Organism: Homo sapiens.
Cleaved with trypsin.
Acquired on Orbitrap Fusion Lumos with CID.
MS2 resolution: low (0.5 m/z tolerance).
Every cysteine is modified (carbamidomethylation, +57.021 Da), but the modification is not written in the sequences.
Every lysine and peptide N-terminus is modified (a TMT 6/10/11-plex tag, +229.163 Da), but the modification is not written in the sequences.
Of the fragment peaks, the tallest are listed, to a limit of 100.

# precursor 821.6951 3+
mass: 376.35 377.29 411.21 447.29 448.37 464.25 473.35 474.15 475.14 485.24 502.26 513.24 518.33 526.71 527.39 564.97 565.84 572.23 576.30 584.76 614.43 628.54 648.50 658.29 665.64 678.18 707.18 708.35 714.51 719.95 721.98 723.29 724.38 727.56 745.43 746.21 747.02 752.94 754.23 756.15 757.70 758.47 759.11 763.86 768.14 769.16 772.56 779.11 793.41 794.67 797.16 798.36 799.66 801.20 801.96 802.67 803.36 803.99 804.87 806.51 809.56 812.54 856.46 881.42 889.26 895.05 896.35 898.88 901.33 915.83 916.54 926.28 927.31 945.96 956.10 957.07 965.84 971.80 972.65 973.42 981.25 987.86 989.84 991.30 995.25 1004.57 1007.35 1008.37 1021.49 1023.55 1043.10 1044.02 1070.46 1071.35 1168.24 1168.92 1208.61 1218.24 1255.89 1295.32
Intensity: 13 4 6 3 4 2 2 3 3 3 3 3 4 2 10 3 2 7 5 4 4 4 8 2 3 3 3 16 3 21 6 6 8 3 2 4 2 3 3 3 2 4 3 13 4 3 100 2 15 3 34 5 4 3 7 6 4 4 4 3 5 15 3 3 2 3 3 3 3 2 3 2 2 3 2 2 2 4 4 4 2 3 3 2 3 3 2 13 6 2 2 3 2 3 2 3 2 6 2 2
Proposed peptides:
- ALASNTSFFSGCS(+79.97)PIEEEAH, probable, 90%
Modifications: phosphorylation on S13; Observed mass: 2462.063 Da; Order not fixed by the main ion series: A1-F8, F9-C12, S13-H20
Peak labels:
m/z 527.39: y9-H3PO4^2
m/z 1021.49: b8
m/z 991.30: y8